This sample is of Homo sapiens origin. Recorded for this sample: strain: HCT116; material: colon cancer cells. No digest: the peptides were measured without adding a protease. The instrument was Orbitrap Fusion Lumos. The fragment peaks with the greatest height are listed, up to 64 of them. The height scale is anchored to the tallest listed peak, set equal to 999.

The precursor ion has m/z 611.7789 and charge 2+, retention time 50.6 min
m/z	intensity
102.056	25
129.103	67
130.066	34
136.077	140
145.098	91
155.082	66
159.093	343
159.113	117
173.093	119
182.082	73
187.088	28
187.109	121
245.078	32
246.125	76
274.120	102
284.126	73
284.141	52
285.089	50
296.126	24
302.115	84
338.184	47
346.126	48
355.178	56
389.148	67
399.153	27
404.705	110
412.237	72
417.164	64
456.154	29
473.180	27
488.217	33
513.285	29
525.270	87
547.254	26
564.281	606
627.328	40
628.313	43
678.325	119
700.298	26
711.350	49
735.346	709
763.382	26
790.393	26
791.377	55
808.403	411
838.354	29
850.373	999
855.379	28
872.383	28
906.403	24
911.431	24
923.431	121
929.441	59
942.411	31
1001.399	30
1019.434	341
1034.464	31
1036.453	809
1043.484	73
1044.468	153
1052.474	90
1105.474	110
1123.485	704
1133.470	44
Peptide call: VSWDGNPERY
Confidence in the match: 99%
Mods: none
Formula: C54H75N15O18
Calculated monoisotopic mass: 1221.5415 Da
Precursor mass error: +1.5 ppm
Backbone bonds with an ion: 8 of 9
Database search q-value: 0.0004
From protein: Myelin protein zero-like protein 2 (MPZL2, O60487)
Neutral mass: 1221.543 Da
Order taken from the database: P7-E8
Ion assignments:
102.056	25	Imm-E
129.103	67	unassigned
130.066	34	unassigned
136.077	140	Imm-Y
145.098	91	unassigned
155.082	66	unassigned
159.093	343	Imm-W
159.113	117	a2
173.093	119	unassigned
182.082	73	y1
187.088	28	unassigned
187.109	121	b2
245.078	32	unassigned
246.125	76	internal SW-CO
274.120	102	internal SW
284.126	73	unassigned
284.141	52	unassigned
285.089	50	unassigned
296.126	24	unassigned
302.115	84	internal WD
338.184	47	y2
346.126	48	unassigned
355.178	56	b3-H2O
389.148	67	internal SWD
399.153	27	unassigned
404.705	110	unassigned
412.237	72	unassigned
417.164	64	unassigned
456.154	29	unassigned
473.180	27	internal WDGN
488.217	33	b4
513.285	29	unassigned
525.270	87	unassigned
547.254	26	y4-NH3
564.281	606	y4
627.328	40	unassigned
628.313	43	unassigned
678.325	119	y5
700.298	26	unassigned
711.350	49	unassigned
735.346	709	y6
763.382	26	unassigned
790.393	26	unassigned
791.377	55	unassigned
808.403	411	unassigned
838.354	29	unassigned
850.373	999	y7
855.379	28	unassigned
872.383	28	unassigned
906.403	24	unassigned
911.431	24	unassigned
923.431	121	unassigned
929.441	59	unassigned
942.411	31	unassigned
1001.399	30	unassigned
1019.434	341	y8-NH3
1034.464	31	unassigned
1036.453	809	y8
1043.484	73	unassigned
1044.468	153	unassigned
1052.474	90	unassigned
1105.474	110	y9-H2O
1123.485	704	y9
1133.470	44	unassigned